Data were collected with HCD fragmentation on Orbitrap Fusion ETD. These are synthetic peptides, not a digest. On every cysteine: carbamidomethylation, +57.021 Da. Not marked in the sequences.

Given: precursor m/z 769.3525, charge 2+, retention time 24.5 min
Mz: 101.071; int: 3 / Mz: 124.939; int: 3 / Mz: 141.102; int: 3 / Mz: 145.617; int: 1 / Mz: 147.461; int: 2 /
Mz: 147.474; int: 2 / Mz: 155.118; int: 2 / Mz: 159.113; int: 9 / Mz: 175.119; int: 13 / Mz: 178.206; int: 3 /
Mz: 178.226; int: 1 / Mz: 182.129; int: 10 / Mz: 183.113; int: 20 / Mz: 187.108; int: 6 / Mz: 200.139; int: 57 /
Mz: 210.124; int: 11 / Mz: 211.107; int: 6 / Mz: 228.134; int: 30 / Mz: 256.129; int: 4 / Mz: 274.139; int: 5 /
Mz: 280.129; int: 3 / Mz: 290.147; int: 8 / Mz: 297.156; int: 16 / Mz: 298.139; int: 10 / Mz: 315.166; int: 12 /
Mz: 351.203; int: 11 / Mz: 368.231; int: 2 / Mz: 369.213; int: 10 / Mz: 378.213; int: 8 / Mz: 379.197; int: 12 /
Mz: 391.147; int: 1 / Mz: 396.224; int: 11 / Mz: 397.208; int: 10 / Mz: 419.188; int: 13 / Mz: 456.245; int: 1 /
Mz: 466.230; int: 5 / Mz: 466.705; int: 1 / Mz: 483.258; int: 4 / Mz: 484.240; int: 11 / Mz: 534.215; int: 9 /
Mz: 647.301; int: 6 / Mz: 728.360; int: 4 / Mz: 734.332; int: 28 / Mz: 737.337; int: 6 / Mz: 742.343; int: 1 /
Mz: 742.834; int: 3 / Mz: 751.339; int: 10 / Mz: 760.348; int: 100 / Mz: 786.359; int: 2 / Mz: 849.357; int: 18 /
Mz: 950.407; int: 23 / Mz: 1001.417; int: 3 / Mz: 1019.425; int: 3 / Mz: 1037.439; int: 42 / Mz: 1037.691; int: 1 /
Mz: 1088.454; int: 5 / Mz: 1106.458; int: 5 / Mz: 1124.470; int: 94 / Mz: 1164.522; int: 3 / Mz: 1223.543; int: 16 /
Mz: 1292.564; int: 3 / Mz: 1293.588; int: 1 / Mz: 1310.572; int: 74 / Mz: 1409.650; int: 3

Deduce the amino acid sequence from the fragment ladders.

Neutral precursor mass: 1536.690 Da, from m/z 769.3525 at charge 2+.

y series (read from the C-terminus; start 19.018, water plus a proton):
y1 175.119: +156.101 = R
y2 290.147: +115.028 = D
y3 419.188: +129.041 = E
y4 534.215: +115.027 = D
y5 647.301: +113.086 = L/I
y6 734.332: +87.031 = S
y7 849.357: +115.025 = D
y8 950.407: +101.050 = T
y9 1037.439: +87.032 = S
y10 1124.470: +87.031 = S
y11 1223.543: +99.073 = V
y12 1310.572: +87.029 = S
y13 1409.650: +99.078 = V
Gap from the last y ion to MH+: 128.05 = Q

Stepping through the b ions from the N-terminus, beginning from a proton (1.007):
b2 228.134: +227.127 = a gap, perhaps A + R, or L/I + N, or Q + V
b3 315.166: +87.032 = S

matched_peptide = QVSVSSTDSLDEDR; calculated_mass = 1536.690 Da. The mass differences alone cannot distinguish L from I.

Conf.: 0.99
What each peak is: 760.348: p-H2O 2+, 1124.470: y10, 1310.572: y12, 200.139: a2, 1037.439: y9, 228.134: b2, 734.332: y6, 950.407: y8, 849.357: y7, 297.156: b3-H2O, 1223.543: y11, 175.119: y1, 419.188: y3, 315.166: b3, 396.224: b4-H2O, 484.240: b5-NH3, 210.124: b2-H2O, 397.208: b4-NH3, 298.139: b3-NH3, 534.215: y4, 159.113: int. VS-CO, 290.147: y2, 211.107: b2-NH3, 187.108: int. VS, 647.301: y5, 1106.458: y10-H2O, 274.139: int. SVS, 256.129: int. SVS-H2O, 483.258: b5-H2O, 101.071: a1, 1019.425: y9-H2O, 1409.650: y13, 1292.564: y12-H2O, 786.359: b8-H2O, 1293.588: y12-H2O isotope, 391.147: int. SSTD, 466.705: y8-H2O 2+